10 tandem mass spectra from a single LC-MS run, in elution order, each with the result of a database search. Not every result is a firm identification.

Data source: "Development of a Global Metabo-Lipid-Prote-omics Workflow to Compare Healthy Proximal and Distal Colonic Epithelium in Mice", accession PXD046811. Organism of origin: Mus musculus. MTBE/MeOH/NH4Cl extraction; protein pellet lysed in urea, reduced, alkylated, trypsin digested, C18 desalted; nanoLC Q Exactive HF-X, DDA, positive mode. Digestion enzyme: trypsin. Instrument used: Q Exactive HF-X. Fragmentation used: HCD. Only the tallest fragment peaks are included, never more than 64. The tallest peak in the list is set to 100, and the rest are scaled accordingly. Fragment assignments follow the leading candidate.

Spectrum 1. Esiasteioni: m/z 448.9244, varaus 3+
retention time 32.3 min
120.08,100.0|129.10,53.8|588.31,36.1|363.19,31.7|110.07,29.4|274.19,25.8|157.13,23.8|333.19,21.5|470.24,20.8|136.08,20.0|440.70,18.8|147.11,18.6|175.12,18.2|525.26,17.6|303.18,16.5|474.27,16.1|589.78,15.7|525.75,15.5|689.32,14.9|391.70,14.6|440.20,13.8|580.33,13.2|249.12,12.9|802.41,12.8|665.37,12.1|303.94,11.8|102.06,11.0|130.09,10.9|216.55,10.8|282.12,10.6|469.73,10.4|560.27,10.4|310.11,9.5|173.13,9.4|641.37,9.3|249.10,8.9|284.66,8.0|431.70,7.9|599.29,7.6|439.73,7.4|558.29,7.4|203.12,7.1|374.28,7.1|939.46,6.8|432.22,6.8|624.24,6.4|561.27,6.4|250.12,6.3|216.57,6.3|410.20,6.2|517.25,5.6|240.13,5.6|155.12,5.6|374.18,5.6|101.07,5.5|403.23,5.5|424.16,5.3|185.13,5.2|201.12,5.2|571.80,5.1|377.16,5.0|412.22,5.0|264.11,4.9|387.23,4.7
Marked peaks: 102.06 (imm(E)) | 129.10 (y1-H2O) | 130.09 (y1-NH3) | 147.11 (y1) | 157.13 (a2) | 185.13 (b2) | 374.28 (y3) | 387.23 (y7(2+)) | 580.33 (y10(2+))
Proposed peptide: ALKEEGNDLVKK as its M+1 isotope
Reliability: uncertain
Other possibilities: none in contention

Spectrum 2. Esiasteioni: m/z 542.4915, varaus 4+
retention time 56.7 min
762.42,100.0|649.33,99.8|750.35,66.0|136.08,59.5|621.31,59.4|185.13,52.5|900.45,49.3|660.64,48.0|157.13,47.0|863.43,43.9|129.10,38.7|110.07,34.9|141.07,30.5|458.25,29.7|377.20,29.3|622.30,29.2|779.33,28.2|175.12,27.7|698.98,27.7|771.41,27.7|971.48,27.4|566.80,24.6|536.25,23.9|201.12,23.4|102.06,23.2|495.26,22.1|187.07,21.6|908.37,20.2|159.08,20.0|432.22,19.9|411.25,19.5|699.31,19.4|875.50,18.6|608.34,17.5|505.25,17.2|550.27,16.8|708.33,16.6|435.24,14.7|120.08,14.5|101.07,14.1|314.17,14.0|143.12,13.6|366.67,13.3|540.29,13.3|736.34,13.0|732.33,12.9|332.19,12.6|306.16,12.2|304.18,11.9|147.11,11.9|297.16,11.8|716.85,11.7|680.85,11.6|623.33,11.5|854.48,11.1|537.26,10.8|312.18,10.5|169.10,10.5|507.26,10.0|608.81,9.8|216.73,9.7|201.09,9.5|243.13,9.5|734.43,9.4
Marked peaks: 102.06 (imm(E)) | 110.07 (imm(H)) | 120.08 (imm(F)) | 136.08 (imm(Y)) | 159.08 (a2) | 175.12 (y1) | 187.07 (b2) | 306.16 (y2) | 377.20 (y3) | 505.25 (y5) | 699.31 (y19(3+)) | 779.33 (y8) | 908.37 (y9)
Proposed peptide: ADGYRIPFN[Deamidated]SHEGGC[Carbamidomethyl]GAAMR
Reliability: favoured
Other possibilities: ADGYR[Deamidated]IPFNSHEGGC[Carbamidomethyl]GAAMR, outside chance

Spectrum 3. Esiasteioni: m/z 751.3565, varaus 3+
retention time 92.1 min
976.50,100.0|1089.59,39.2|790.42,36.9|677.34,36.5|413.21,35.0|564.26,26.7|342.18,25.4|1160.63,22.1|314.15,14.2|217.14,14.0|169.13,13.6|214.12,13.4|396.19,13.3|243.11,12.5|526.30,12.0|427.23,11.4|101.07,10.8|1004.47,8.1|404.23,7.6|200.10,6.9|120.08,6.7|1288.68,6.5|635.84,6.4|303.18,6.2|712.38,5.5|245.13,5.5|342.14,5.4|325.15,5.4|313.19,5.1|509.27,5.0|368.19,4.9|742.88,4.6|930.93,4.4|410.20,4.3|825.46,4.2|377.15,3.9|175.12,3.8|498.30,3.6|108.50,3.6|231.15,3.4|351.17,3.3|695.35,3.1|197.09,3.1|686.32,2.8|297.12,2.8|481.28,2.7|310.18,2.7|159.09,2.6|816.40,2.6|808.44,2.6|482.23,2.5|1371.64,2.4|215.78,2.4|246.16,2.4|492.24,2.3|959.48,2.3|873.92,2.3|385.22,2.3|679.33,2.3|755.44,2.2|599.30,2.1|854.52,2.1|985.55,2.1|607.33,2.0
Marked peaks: 101.07 (imm(Q)) | 120.08 (imm(F)) | 217.14 (a2) | 245.13 (b2) | 310.18 (y2) | 599.30 (y10(2+)) | 686.32 (y12(2+)) | 816.40 (y14(2+)) | 873.92 (y15(2+)) | 930.93 (y16(2+)) | 1004.47 (y17(2+)) | 1371.64 (y12)
Proposed peptide: LMFNDFLSSSSDKQN[Deamidated]NLYK
Reliability: uncertain
Other possibilities: LMFNDFLSSSSDKQNN[Deamidated]LYK, uncertain; LMFNDFLSSSSDKQ[Deamidated]NNLYK, outside chance

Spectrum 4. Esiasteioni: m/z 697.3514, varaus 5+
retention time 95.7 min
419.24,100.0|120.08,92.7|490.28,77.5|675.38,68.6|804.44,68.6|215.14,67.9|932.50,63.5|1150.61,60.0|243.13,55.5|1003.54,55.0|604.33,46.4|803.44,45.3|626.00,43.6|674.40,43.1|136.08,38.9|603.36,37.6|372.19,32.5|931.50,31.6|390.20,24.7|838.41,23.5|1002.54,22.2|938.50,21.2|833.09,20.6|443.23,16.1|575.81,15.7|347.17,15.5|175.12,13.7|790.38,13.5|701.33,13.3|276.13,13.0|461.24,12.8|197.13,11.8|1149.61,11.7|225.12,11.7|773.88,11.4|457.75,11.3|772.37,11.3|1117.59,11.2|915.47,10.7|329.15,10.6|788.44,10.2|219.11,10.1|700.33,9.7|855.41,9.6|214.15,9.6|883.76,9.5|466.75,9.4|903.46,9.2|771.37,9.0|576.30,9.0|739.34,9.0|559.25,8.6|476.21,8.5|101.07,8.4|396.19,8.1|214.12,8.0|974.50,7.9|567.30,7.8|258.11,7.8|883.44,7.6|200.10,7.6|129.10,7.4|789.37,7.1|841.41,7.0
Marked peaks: 101.07 (a1) | 120.08 (imm(F)) | 136.08 (imm(Y)) | 175.12 (y1) | 214.15 (a2) | 225.12 (b2-NH3) | 396.19 (b5-NH3) | 559.25 (b6-NH3) | 604.33 (y5) | 739.34 (b7) | 788.44 (y7) | 833.09 (y23(3+)) | 838.41 (b8)
Proposed peptide: QLGGGYYVFPGASHNRFEHSLGVGYLAGC[Carbamidomethyl]LVR as its M+1 isotope
Reliability: uncertain
Other possibilities: none in contention

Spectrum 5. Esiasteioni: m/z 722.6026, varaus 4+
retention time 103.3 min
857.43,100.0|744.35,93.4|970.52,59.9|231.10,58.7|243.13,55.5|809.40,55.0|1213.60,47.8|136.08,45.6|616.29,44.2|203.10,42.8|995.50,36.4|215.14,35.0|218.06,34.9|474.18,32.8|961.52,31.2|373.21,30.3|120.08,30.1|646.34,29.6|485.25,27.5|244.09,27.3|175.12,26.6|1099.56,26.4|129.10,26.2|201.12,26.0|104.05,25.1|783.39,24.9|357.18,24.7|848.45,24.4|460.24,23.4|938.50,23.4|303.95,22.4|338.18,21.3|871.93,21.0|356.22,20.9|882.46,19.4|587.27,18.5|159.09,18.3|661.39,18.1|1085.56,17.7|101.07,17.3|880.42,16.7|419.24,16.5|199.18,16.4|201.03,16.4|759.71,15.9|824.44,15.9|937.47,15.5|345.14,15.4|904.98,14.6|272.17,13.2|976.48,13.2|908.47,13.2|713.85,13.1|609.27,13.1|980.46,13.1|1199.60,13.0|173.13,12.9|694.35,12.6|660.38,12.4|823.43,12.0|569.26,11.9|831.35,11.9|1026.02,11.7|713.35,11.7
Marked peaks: 104.05 (imm(M)) | 120.08 (imm(F)) | 129.10 (y1-H2O) | 136.08 (imm(Y)) | 218.06 (b2) | 373.21 (y3) | 460.24 (y4) | 646.34 (y6) | 809.40 (y7) | 831.35 (b7) | 871.93 (b15-NH3(2+)) | 880.42 (b15(2+)) | 908.47 (y8) | 980.46 (b17-H2O(2+)) | 995.50 (y9) | 1213.60 (b21(2+))
Proposed peptide: GC[Carbamidomethyl]PDKLC[Carbamidomethyl]PLDKFLNTMSVYSVSPEK as its M+2 isotope
Reliability: probable
Other possibilities: none in contention
PTMs: carbamidomethylation on C2 and carbamidomethylation on C7
Formula: C126H201N31O40S3
Residues the ladder does not order: G1-C2, P3-C7, P8-T15, S20-V21, P23-K25

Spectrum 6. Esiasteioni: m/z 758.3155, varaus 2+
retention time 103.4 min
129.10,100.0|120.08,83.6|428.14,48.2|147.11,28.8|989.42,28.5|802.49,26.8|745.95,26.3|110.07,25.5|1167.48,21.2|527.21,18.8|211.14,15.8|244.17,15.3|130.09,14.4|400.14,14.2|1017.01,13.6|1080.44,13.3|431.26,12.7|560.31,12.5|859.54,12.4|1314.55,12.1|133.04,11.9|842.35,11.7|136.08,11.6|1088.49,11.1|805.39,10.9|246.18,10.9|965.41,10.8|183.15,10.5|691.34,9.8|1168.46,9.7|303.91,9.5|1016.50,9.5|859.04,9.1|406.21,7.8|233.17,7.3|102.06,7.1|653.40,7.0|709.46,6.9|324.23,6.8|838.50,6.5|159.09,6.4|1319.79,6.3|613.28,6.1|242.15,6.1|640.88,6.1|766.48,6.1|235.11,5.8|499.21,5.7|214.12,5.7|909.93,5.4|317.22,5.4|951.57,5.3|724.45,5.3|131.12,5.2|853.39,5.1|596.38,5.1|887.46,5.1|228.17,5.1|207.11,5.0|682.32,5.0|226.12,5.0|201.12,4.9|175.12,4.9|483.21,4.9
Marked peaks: 102.06 (imm(E)) | 110.07 (imm(H)) | 120.08 (imm(F)) | 129.10 (y1-H2O) | 130.09 (y1-NH3) | 133.04 (imm(C(cam))) | 147.11 (y1) | 228.17 (y2-H2O) | 246.18 (y2) | 400.14 (a3) | 406.21 (y3) | 428.14 (b3) | 499.21 (a4) | 527.21 (b4) | 613.28 (y9(2+)) | 682.32 (y5) | 842.35 (y6) | 989.42 (y7) | 1088.49 (y8)
Proposed peptide: C[Pyro-carbamidomethyl]FHVFC[Carbamidomethyl]FEC[Carbamidomethyl]VK
Reliability: favoured
Other possibilities: none in contention

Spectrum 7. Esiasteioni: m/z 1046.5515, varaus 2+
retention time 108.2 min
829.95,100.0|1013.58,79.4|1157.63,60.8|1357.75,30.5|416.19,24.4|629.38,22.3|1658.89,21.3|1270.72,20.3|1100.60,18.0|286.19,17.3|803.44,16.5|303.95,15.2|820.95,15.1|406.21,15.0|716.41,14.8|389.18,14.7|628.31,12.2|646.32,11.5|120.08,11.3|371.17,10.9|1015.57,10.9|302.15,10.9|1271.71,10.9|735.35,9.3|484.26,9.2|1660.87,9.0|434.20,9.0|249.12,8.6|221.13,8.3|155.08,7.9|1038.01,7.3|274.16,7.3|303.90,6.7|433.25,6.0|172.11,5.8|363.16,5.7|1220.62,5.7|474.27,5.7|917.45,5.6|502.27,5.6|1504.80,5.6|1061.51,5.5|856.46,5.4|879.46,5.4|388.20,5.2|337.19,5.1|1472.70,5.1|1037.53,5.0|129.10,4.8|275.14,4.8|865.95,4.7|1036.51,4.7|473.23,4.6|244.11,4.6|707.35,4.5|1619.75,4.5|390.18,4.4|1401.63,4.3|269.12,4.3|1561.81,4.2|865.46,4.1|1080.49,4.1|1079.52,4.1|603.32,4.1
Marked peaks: 120.08 (imm(F)) | 155.08 (internal-PG) | 172.11 (y1-NH3) | 221.13 (a2) | 249.12 (b2) | 286.19 (y2) | 302.15 (internal-PGF) | 363.16 (b4) | 389.18 (internal-PGFS) | 406.21 (a5) | 416.19 (b5-H2O) | 433.25 (y3) | 434.20 (b5) | 502.27 (internal-PGFSL) | 629.38 (y5) | 707.35 (a8) | 716.41 (y6) | 735.35 (b8) | 803.44 (y7) | 820.95 (y16-H2O(2+)) | 829.95 (y16(2+)) | 856.46 (y17-H2O(2+)) | 865.46 (y17(2+)) | 917.45 (b10-H2O) | 1013.58 (y9) | 1037.53 (parent-H2O(2+)) | 1061.51 (b12-H2O) | 1079.52 (b12) | 1100.60 (y10) | 1157.63 (y11) | 1270.72 (y12) | 1357.75 (y13) | 1504.80 (y14) | 1561.81 (y15) | 1658.89 (y16)
Proposed peptide: TFGGAPGFSLGSPLSSPVFPR[Methyl]
Reliability: probable
Other possibilities: none in contention
PTMs: methylation on R21
Formula: C98H146N24O27
Residues the ladder does not order: T1-F2, P13-L14, P17-V18, P20-R21

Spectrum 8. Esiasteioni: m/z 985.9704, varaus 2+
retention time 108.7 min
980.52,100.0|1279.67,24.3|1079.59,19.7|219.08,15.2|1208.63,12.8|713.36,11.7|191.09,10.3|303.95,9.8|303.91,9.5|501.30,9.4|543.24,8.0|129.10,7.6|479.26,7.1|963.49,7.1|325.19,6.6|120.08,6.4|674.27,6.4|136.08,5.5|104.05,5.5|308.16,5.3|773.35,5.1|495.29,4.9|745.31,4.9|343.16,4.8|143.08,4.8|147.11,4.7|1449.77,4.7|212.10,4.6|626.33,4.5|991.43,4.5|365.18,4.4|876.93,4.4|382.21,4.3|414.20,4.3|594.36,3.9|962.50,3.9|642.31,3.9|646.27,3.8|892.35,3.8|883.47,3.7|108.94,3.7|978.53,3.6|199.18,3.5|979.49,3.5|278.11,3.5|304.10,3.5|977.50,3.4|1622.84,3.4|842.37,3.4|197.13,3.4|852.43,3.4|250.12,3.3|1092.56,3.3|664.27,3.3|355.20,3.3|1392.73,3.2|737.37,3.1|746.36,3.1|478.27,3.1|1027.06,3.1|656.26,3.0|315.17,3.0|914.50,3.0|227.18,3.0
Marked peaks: 104.05 (imm(M)) | 120.08 (imm(F)) | 129.10 (y1-H2O) | 147.11 (y1) | 191.09 (a2) | 197.13 (internal-VP) | 219.08 (b2) | 304.10 (internal-MN[Deamidated]G) | 343.16 (internal-N[Deamidated]GGL) | 355.20 (internal-PGLS) | 479.26 (y4) | 626.33 (y5) | 713.36 (y6) | 876.93 (y17(2+)) | 883.47 (y8) | 892.35 (b9) | 962.50 (y9-H2O) | 963.49 (y9-NH3) | 980.52 (y9) | 991.43 (b10) | 1079.59 (y10) | 1208.63 (y11) | 1279.67 (y12) | 1449.77 (y14)
Proposed peptide: SMMN[Deamidated]GGLAEVPGLSFNFAK
Reliability: probable
Other possibilities: none in contention
PTMs: deamidation on N4
Formula: C87H135N21O27S2
Residues the ladder does not order: S1-M2, M3-G5, G6-L7, G12-L13, N16-A18

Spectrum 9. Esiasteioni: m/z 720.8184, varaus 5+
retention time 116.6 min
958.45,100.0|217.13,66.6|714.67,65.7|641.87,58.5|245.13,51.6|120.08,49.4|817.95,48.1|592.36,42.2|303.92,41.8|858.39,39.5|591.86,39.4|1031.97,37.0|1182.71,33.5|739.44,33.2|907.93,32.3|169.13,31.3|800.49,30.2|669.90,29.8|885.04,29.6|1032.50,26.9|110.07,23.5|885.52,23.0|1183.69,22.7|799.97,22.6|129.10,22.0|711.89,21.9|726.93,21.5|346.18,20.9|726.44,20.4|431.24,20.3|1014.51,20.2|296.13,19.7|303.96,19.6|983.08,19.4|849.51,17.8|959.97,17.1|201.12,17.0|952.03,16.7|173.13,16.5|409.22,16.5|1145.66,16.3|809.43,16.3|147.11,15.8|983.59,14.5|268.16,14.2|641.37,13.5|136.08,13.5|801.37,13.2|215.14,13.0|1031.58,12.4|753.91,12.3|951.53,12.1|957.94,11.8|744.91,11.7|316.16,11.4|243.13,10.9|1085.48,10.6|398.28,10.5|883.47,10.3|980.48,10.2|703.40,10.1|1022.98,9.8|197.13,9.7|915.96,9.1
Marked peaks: 120.08 (imm(F)) | 136.08 (imm(Y)) | 268.16 (b3-NH3) | 316.16 (internal-PFA) | 398.28 (b4) | 591.86 (y11(2+)) | 592.36 (b11-H2O(2+)) | 669.90 (y13(2+)) | 703.40 (b13(2+)) | 726.44 (y14(2+)) | 726.93 (y14(2+) 13C) | 739.44 (y7) | 744.91 (b14-H2O(2+)) | 753.91 (b14(2+)) | 799.97 (y15(2+)) | 809.43 (b15-NH3(2+)) | 817.95 (b15(2+)) | 849.51 (y16(2+)) | 885.04 (y17(2+)) | 951.53 (b18(2+)) | 952.03 (b18(2+) 13C) | 983.08 (y19(2+)) | 1182.71 (y11) | 1183.69 (b11-H2O)
Proposed peptide: GKVLGKYVNLEGFTQPVAVFLGVPFAKPPLGSLR as its M+1 isotope
Reliability: probable
Other possibilities: none in contention
PTMs: none
Formula: C172H272N42O42
Residues the ladder does not order: G1-L4, G5-F13, P16-V17, G22-V23, P24-K27, P28-R34

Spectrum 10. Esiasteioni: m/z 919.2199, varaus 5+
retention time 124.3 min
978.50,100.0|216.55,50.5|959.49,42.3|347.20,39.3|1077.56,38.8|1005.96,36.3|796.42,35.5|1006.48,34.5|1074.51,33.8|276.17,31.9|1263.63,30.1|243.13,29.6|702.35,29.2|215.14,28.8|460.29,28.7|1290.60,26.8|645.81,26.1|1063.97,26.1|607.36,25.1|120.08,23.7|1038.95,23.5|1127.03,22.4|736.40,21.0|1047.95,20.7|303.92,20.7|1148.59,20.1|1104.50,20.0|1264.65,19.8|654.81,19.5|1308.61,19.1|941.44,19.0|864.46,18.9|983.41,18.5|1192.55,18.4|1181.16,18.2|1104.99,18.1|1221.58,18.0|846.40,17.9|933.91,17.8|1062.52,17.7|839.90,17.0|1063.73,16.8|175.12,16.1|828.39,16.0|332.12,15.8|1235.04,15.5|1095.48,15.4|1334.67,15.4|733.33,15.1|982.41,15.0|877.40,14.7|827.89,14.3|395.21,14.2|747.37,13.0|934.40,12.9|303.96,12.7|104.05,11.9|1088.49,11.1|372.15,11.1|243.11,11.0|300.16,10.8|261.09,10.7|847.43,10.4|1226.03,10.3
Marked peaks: 104.05 (imm(M)) | 215.14 (a2) | 243.13 (b2) | 827.89 (y14(2+)) | 828.39 (y14(2+) 13C) | 877.40 (y15(2+)) | 941.44 (y16(2+)) | 982.41 (b17-H2O(2+)) | 1005.96 (y17(2+)) | 1038.95 (b18-H2O(2+)) | 1047.95 (b18(2+)) | 1062.52 (y18(2+)) | 1095.48 (b19-H2O(2+)) | 1104.50 (b19(2+)) | 1127.03 (y19(2+)) | 1192.55 (y20(2+)) | 1226.03 (b21-NH3(2+))
Proposed peptide: EIVPYNMAHNAEHEAC[Carbamidomethyl]DLLMEIEQVDMLEKDIDENAYAK as its M+1 isotope
Reliability: outside chance
Other possibilities: EIVPYN[Deamidated]MAHNAEHEAC[Carbamidomethyl]DLLMEIEQVDMLEKDIDENAYAK, outside chance; EIVPYNMAHN[Deamidated]AEHEAC[Carbamidomethyl]DLLMEIEQVDMLEKDIDENAYAK, outside chance